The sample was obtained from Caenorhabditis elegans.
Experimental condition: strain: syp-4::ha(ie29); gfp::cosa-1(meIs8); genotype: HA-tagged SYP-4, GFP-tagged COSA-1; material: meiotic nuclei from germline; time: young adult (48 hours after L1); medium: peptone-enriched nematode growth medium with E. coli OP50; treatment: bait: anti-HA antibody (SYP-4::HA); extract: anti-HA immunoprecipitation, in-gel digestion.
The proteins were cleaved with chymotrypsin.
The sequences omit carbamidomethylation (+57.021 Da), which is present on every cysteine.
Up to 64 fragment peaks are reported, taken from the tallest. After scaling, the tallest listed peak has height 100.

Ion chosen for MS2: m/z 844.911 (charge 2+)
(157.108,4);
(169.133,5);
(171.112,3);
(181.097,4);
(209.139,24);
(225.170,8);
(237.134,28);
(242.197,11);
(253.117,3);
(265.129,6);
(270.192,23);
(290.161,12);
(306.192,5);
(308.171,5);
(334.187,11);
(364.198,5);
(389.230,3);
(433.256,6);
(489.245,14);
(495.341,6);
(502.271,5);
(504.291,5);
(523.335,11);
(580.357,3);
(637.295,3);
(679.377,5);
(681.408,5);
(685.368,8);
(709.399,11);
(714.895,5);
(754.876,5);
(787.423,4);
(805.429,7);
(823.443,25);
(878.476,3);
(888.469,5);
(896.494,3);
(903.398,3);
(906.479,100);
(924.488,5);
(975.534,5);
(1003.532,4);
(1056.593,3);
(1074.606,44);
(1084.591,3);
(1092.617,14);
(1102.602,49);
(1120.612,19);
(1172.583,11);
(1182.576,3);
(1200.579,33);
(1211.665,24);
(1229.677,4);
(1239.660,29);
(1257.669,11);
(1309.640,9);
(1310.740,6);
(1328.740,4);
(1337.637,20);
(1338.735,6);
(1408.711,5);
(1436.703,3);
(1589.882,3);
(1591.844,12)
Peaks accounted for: 171.112 internal VA, 209.139 internal VH-CO, 237.134 internal VH, 242.197 a2, 253.117 y2, 270.192 b2, 308.171 internal HVA, 334.187 internal PVH, 433.256 internal PVHV, 489.245 y4, 495.341 a5, 502.271 b10-H3PO4(2+), 504.291 internal PVHVA, 523.335 b5, 580.357 b6, 681.408 a7, 685.368 y6, 709.399 b7, 805.429 b8-H2O, 823.443 b8, 906.479 b9-H3PO4, 1003.532 b10-H3PO4, 1102.602 b11-H3PO4, 1172.583 a11, 1182.576 b11-H2O, 1200.579 b11, 1239.660 b12-H3PO4, 1309.640 a12, 1337.637 b12, 1338.735 b13-H3PO4, 1408.711 a13, 1436.703 b13
Rank 1: RIPGVGENT(+79.97)PVHVAY - firm
Chemical formula: C72H114N21O24P
Backbone bonds with an ion: 9 of 14
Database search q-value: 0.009
Protein match: WD_REPEATS_REGION domain-containing protein (CELE_F02E9.10, A5Z2V7)
Observed mass: 1687.807 Da
Order not fixed by the main ion series: R1-I2, P3-V5, P10-V11, A14-Y15